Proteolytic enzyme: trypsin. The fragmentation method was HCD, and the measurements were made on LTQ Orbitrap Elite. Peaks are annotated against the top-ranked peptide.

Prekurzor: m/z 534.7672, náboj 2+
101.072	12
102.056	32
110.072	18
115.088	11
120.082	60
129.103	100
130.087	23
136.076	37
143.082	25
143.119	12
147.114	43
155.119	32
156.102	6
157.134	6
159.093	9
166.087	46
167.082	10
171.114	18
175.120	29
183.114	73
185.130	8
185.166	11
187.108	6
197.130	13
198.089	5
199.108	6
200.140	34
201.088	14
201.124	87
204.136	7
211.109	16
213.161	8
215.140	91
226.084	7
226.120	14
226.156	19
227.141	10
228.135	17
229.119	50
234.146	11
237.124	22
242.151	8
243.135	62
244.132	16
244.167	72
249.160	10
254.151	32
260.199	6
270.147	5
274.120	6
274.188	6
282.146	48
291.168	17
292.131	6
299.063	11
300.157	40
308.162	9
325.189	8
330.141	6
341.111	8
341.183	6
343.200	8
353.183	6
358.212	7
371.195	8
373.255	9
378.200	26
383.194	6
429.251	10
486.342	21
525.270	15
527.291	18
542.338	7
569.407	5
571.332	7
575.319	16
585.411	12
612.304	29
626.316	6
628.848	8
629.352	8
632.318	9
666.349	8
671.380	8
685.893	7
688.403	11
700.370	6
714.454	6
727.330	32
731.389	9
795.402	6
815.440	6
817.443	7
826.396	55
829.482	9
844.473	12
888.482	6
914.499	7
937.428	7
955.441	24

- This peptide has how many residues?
  Peptide length = 10 residues.

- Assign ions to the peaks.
  y1-H2O 129.103, a2 215.140, b2 243.135, Imm-F 120.082, y8 826.396, y1 147.114, y7 727.330, Imm-E 102.056, y6 612.304, y4 378.200, y9 955.441, y1-NH3 130.087, y3 291.168, y5 525.270, y2 234.146, y9-H2O 937.428, internal-FSG-H2O 274.120, internal-FSG 292.131

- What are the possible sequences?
  IEVDSFSGSK, very strong

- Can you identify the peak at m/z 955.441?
  The ion observed at m/z 955.441 is y9. It represents the last 9 residues (EVDSFSGSK), charge 1+.